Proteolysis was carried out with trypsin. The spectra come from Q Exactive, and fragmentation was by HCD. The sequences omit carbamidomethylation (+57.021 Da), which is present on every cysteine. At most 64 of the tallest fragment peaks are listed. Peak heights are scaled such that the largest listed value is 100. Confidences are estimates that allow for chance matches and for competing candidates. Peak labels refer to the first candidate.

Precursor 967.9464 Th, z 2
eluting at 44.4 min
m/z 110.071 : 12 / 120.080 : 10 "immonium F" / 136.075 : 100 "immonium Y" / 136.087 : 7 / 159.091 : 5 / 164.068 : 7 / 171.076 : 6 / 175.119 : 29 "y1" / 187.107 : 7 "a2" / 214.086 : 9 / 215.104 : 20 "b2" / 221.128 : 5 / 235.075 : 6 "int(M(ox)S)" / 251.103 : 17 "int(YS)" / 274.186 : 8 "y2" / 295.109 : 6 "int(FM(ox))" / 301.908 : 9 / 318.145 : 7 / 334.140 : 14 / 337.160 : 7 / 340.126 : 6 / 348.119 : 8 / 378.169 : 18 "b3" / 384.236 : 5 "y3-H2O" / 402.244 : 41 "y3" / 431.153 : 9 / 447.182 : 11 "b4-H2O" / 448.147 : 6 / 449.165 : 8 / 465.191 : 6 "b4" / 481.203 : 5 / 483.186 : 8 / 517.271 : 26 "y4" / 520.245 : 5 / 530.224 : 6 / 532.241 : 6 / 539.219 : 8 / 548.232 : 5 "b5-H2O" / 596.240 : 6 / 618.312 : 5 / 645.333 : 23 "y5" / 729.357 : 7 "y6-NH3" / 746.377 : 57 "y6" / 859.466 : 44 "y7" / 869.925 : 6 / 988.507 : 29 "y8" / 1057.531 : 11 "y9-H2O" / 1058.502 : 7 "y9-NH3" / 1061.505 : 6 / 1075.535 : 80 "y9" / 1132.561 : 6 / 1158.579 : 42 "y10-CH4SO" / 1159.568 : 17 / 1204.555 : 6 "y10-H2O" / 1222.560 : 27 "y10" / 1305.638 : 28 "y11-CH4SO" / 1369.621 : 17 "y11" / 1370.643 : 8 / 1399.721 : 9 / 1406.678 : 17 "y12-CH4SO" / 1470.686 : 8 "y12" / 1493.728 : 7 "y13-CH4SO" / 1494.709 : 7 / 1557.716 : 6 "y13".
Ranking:
1) VDYSTFM(ox)SELTQDQVR 99%
Monoisotopic mass: 1933.8728 Da
Precursor error: +2.8 ppm
Explained intensity: 76%
Precursor neutral mass: 1933.878 Da